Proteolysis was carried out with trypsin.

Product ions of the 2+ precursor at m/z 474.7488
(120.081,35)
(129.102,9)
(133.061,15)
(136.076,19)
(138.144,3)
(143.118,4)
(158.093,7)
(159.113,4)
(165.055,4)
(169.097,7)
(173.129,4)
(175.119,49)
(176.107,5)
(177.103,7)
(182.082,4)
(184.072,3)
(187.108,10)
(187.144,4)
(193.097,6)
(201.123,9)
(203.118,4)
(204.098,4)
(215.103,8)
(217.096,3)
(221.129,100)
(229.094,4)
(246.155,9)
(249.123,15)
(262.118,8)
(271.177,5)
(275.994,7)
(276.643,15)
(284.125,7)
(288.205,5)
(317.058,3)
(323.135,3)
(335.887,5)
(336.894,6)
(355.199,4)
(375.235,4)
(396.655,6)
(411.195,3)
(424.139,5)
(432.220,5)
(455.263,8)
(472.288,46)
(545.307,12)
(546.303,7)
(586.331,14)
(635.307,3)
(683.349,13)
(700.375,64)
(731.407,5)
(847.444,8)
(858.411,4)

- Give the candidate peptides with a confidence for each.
  1. TFNNPSIR [99%]

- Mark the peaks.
  221.129 [a2]; 700.375 [y6]; 175.119 [y1]; 472.288 [y4]; 120.081 [Imm-F]; 249.123 [b2]; 586.331 [y5]; 683.349 [y6-NH3]; 201.123 [int(SI)]; 847.444 [y7]; 455.263 [y4-NH3]; 262.118 [int(FN)]; 158.093 [y1-NH3]; 271.177 [y2-NH3]; 288.205 [y2]; 375.235 [y3]; 173.129 [int(SI-CO)]; 229.094 [int(NN)]

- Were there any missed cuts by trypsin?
  None.